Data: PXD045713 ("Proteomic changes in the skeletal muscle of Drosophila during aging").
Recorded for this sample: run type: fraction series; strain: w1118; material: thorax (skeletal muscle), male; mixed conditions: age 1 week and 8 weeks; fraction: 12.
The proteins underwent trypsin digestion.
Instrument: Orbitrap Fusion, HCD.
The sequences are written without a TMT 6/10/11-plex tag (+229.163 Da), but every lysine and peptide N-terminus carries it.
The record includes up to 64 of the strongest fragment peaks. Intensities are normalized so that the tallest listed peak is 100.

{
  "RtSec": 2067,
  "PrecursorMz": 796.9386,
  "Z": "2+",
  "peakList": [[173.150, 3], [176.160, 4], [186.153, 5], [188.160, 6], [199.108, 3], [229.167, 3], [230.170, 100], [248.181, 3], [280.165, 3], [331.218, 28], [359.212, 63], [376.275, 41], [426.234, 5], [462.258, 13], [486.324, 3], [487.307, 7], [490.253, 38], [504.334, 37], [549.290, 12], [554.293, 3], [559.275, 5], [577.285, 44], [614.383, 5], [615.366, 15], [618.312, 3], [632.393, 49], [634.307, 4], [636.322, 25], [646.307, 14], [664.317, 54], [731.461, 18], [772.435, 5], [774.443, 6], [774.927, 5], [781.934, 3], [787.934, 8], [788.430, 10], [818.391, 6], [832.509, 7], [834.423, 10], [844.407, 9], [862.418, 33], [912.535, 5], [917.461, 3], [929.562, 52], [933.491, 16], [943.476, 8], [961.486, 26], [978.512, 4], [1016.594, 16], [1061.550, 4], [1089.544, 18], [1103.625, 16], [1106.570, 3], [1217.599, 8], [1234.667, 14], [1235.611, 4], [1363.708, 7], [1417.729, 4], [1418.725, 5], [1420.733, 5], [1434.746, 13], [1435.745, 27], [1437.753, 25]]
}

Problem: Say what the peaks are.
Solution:
- 376.275: y1 +K
- 504.334: y2 +Q
- 632.393: y3 +Q
- 731.461: y4 +V
- 832.509: y5 +T
- 929.562: y6 +P
- 1016.594: y7 +S
- 1103.625: y8 +S
- 1234.667: y9 +M
- 359.212: b1 +E
- 490.253: b2 +M
- 577.285: b3 +S
- 664.317: b4 +S
- 862.418: b6 +PT
- 961.486: b7 +V
- 1089.544: b8 +Q
- 1217.599: b9 +Q
- 486.324: y2-H2O
- 487.307: y2-NH3
- 614.383: y3-H2O
- 615.366: y3-NH3
- 912.535: y6-NH3
- 559.275: b3-H2O
- 646.307: b4-H2O
- 844.407: b6-H2O
- 943.476: b7-H2O
- 331.218: a1
- 462.258: a2
- 549.290: a3
- 636.322: a4
- 834.423: a6
- 933.491: a7
- 1061.550: a8
- 787.934: parent-H2O++
- 788.430: parent-NH3++
- 199.108: internal-PT
- 426.234: internal-PTVQ
- 554.293: internal-PTVQQ
- 230.170: tag ion

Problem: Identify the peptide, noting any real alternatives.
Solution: EMSSPTVQQK (prob. 0.99)

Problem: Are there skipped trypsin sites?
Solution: Zero missed sites.

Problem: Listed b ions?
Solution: b1, b2, b3, b4, b6, b7, b8 and b9.